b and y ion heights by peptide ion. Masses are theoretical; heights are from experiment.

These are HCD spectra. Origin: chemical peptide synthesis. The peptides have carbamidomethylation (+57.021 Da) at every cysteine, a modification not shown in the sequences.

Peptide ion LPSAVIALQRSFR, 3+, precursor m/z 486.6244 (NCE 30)
<pre>
175.119,20 y1+
211.144,40 b2+
298.176,6 b3+
322.187,3 y2+
403.735,6 y6++
409.219,5 y3+
439.254,36 y7++
468.282,5 b5+
495.796,129 y8++
545.330,139 y9++
580.849,277 y10++
624.365,999 y11++
672.891,431 y12++
</pre>

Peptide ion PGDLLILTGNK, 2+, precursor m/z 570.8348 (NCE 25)
<pre>
147.113,407 y1+
155.081,291 b2+
261.156,209 y2+
270.108,683 b3+
318.177,132 y3+
383.193,696 b4+
419.225,496 y4+
496.277,723 b5+
522.308,364 y10++
532.309,644 y5+
609.361,375 b6+
645.393,999 y6+
722.445,205 b7+
758.477,827 y7+
871.561,262 y8+
986.588,219 y9+
1043.609,548 y10+
</pre>

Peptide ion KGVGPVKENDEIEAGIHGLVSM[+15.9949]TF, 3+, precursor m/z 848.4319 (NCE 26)
<pre>
166.086,901 y1+
267.134,680 y2+
501.201,129 y4+
512.775,102 b10++
577.296,132 b11++
633.838,176 b12++
698.359,285 b13++
762.389,142 b15++
887.460,255 b17++
972.513,426 b19++
1022.047,999 b20++
1065.563,333 b21++
1139.081,702 b22++
1148.577,161 y11+
</pre>

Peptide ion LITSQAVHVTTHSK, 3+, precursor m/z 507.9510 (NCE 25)
<pre>
147.113,2 y1+
227.175,114 b2+
234.145,8 y2+
328.223,10 b3+
371.204,3 y3+
405.217,6 y7++
415.255,1 b4+
454.751,3 y8++
472.251,4 y4+
490.270,10 y9++
543.314,1 b5+
554.299,19 y10++
573.299,12 y5+
597.815,72 y11++
614.351,1 b6+
648.339,999 y12++
672.367,10 y6+
688.370,2 b13++
704.881,69 y13++
809.426,20 y7+
908.495,6 y8+
979.532,6 y9+
1107.591,1 y10+
1194.623,1 y11+
</pre>

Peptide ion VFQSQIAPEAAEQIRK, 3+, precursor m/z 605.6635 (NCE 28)
<pre>
147.113,279 y1+
247.144,444 b2+
375.203,188 b3+
521.288,659 y9++
556.807,589 y10++
613.349,434 y11++
677.378,336 y12++
703.377,123 b6+
720.894,999 y13++
784.923,775 y14++
858.457,182 y15++
1041.569,382 y9+
1112.606,227 y10+
</pre>

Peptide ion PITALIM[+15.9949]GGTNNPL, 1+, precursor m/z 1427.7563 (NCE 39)
<pre>
211.144,318 b2+
229.155,253 y2+
312.192,487 b3+
383.229,999 b4+
496.313,403 b5+
</pre>

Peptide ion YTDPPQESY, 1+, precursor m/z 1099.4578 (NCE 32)
<pre>
182.081,27 y1+
265.118,7 b2+
269.113,43 y2+
380.145,51 b3+
398.156,10 y3+
477.198,34 b4+
526.214,18 y4+
574.251,30 b5+
623.267,266 y5+
702.309,102 b6+
720.320,999 y6+
831.352,72 b7+
835.347,10 y7+
918.384,32 b8+
</pre>

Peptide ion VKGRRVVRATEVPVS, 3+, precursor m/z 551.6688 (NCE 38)
<pre>
106.050,118 y1+
205.118,39 y2+
228.171,4 b2+
299.201,36 b5++
302.171,196 y3+
401.239,15 y4+
429.738,7 y8++
441.293,32 b4+
476.320,29 b8++
511.838,17 b9++
562.362,44 b10++
606.857,7 y11++
626.883,999 b11++
676.418,908 b12++
713.418,12 y13++
724.944,43 b13++
774.478,62 b14++
1056.605,7 y10+
</pre>

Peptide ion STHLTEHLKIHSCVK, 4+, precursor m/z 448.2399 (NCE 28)
<pre>
147.113,195 y1+
189.087,165 b2+
246.181,37 y2+
315.655,66 y5++
326.146,102 b3+
372.197,52 y6++
374.546,243 y9+++
403.693,131 b7++
406.212,77 y3+
433.239,123 b11+++
436.245,190 y7++
439.230,198 b4+
451.243,135 y11+++
460.235,30 b8++
462.249,22 b12+++
488.938,331 y12+++
492.787,248 y8++
515.593,66 b13+++
534.624,999 y13+++
540.278,53 b5+
548.616,62 b14+++
561.316,182 y9++
568.307,109 y14+++
625.837,52 y10++
630.303,143 y5+
669.320,65 b6+
676.361,205 y11++
732.903,92 y12++
743.387,132 y6+
806.379,22 b7+
871.482,50 y7+
</pre>

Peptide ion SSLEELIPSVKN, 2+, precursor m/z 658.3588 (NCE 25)
<pre>
133.061,23 y1+
175.071,36 b2+
261.156,169 y2+
288.155,41 b3+
360.224,26 y3+
417.198,80 b4+
447.256,33 y4+
514.785,7 y9++
544.309,999 y5+
546.241,93 b5+
571.327,23 y10++
657.393,217 y6+
659.325,232 b6+
770.477,126 y7+
772.409,112 b7+
869.461,6 b8+
899.520,165 y8+
956.494,6 b9+
1028.562,149 y9+
1055.562,11 b10+
1141.646,24 y10+
</pre>

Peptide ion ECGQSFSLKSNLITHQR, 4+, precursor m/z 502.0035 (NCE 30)
<pre>
175.119,241 y1+
271.146,183 y4++
290.081,52 b2+
303.178,153 y2+
327.688,37 y5++
384.230,36 y6++
432.918,123 y11+++
440.236,240 y3+
481.940,129 y12+++
484.767,126 y8++
510.951,244 y13+++
541.284,999 y4+
548.815,207 y9++
572.644,122 y15+++
605.357,135 y10++
619.777,40 b11++
648.873,408 y11++
654.368,263 y5+
722.407,231 y12++
765.923,533 y13++
881.495,47 y7+
968.527,126 y8+
</pre>

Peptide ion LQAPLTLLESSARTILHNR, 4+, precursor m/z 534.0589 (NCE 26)
<pre>
175.119,9 y1+
213.614,7 y3++
242.150,409 b2+
270.156,7 y4++
289.162,4 y2+
313.187,170 b3+
385.551,16 y10+++
410.240,15 b4+
426.221,24 y3+
428.565,18 y11+++
466.260,149 y12+++
490.791,32 y8++
503.955,50 y13+++
523.324,49 b5+
534.307,482 y9++
537.637,23 y14+++
539.305,47 y4+
575.332,34 y15+++
577.823,450 y10++
607.683,771 y16+++
624.372,132 b6+
631.362,833 y17+++
642.344,999 y11++
674.048,25 y18+++
698.886,640 y12++
737.456,209 b7+
741.420,7 b14++
755.428,235 y13++
805.952,352 y14++
850.540,21 b8+
862.494,148 y15++
911.021,73 y16++
</pre>

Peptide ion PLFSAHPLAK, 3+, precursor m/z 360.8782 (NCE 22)
<pre>
147.113,120 y1+
211.144,356 b2+
214.647,341 y4++
218.150,124 y2+
283.176,61 y5++
318.695,57 y6++
327.174,319 b6++
331.234,58 y3+
358.213,52 b3+
362.211,233 y7++
375.700,26 b7++
428.287,711 y4+
432.242,111 b8++
435.745,999 y8++
445.245,31 b4+
467.761,109 b9++
492.287,378 y9++
516.282,114 b5+
565.346,80 y5+
636.383,118 y6+
653.341,105 b6+
723.415,325 y7+
870.483,58 y8+
</pre>